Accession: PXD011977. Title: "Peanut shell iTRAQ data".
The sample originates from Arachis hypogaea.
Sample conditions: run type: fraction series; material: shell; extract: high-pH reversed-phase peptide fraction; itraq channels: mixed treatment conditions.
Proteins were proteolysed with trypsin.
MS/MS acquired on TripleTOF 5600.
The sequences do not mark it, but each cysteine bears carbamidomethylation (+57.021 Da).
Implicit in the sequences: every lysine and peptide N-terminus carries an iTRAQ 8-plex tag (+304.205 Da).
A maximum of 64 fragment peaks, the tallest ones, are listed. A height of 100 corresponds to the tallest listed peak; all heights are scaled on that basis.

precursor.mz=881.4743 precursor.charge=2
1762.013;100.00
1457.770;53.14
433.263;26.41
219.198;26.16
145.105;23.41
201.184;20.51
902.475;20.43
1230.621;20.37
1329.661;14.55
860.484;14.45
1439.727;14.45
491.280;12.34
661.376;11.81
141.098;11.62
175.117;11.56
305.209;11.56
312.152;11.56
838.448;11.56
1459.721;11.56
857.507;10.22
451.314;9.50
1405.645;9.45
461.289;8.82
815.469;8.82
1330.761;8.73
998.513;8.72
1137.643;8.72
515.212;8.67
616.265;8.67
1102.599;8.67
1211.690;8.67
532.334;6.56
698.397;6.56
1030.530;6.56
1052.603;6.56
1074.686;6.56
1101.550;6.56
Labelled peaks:
175.117,y1 +R
902.475,y8
1030.530,y9 +Q
1101.550,y10 +A
1230.621,y11 +E
1329.661,y12 +V
433.263,b1 +Q
532.334,b2 +V
661.376,b3 +E
860.484,b5 +AQ
1137.643,b8-H2O
305.209,intact tag
Candidates, best first: {"QVEAQPVVMTAER": "99%"}
Elemental formula: C68[13C]7H128N21[15N]O24S
Mass error: -3.2 ppm
Matched intensity: 28%
Bond coverage: 6 of 12
Measured neutral mass: 1760.934 Da
Order not fixed by the main ion series: P6-E12